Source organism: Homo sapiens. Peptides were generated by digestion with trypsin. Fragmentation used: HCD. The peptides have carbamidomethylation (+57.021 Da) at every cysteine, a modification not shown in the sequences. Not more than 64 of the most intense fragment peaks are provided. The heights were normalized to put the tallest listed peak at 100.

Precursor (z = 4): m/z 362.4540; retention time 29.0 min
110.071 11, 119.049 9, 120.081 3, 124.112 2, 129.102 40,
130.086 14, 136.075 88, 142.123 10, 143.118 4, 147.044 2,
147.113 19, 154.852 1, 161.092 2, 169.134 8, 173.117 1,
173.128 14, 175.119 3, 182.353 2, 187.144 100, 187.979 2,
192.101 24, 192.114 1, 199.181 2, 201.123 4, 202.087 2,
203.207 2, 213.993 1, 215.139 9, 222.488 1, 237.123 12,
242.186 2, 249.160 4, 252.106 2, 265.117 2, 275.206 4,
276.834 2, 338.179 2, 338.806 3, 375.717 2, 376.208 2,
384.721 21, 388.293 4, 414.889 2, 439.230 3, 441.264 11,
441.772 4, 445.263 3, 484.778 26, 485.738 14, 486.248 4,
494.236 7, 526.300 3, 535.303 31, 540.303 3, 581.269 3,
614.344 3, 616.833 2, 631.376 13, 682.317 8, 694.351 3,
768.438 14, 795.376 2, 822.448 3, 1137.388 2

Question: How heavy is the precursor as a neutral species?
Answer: 1445.787 Da = 4 × (m/z − 1.00728).

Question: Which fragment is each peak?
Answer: 147.11: y1 +K; 275.21: y2 +K; 388.29: y3 +L; 173.12: y4^3+ +E; 631.38: y5 +N; 768.44: y6 +H; 384.72: y6^2+; 441.26: y7^2+ +L; 484.78: y8^2+ +S; 535.30: y9^2+ +T; 616.83: y10^2+ +Y; 215.14: b2 +TI; 129.10: y1-H2O; 130.09: y1-NH3; 614.34: y5-NH3; 375.72: y6-H2O^2+; 376.21: y6-NH3^2+; 526.30: y9-H2O^2+; 187.14: a2; 173.13: int. SL-CO; 201.12: int. SL; 237.12: int. YT-CO; 242.19: int. LK; 265.12: int. YT; 338.18: int. SLH; 439.23: int. TSLH; 494.24: int. LHNE; 110.07: imm H; 136.08: imm Y

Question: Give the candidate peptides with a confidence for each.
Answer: TIYTSLHNELKK
Reliability: 99%

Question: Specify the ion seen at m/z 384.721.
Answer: That's y6^2+ at m/z 384.721, in other words the last 6 residues (HNELKK), charge 2+.

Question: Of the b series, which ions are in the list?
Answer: b2.